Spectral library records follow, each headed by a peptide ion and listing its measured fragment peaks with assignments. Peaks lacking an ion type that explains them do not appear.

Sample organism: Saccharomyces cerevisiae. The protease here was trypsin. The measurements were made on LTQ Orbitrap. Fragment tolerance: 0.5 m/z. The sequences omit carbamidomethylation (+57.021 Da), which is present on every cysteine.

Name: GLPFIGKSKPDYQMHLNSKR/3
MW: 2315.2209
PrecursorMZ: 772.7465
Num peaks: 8
617.36 25 y5
646.69 79 y10^2
694.85 22 y11^2
737.29 16 y6-NH3
894.92 30 y15^2
910.58 46 b9-H2O
1025.49 100 b10
1026.64 45 b10 isotope
Confidence: 0.99